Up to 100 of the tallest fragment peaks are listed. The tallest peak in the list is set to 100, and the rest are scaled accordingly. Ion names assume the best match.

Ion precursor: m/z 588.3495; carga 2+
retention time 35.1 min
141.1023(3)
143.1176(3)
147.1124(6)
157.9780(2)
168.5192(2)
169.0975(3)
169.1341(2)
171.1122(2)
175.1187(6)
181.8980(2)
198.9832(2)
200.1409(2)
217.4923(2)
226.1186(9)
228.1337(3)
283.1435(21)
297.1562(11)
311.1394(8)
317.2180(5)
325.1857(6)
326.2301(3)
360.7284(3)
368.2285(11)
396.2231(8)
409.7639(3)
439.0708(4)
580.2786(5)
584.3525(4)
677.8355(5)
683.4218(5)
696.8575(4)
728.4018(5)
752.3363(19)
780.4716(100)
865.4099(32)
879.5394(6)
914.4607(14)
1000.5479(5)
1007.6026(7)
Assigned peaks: y1 +R 175.12; y5 584.35; y6 +V 683.42; y7 +P 780.47; y8 +V 879.54; y9 +Q 1007.60; b2 +AP 169.10; b3 +Q 297.16; b4 +V 396.22; a2 141.10; a4 368.23; int(VA-CO) 143.12; int(VA) 171.11; int(QV-CO) 200.14; int(PQ) 226.12; int(QV) 228.13; int(PQV) 325.19
Ranking:
- APQVPVAPLQR (confidence 99%)
PTMs: none
Monoisotopic mass: 1174.6822 Da
Error: +1.9 ppm
Matched intensity: 55%
Bond coverage: 6 of 10
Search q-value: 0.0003
Order not fixed by the main ion series: A1-P2, A7-Q10

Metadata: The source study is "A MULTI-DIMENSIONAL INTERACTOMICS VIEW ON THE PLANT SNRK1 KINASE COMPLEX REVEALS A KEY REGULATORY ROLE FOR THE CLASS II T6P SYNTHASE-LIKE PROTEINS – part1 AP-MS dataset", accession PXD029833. Origin (species): Arabidopsis thaliana. The peptides come from proteins digested with trypsin.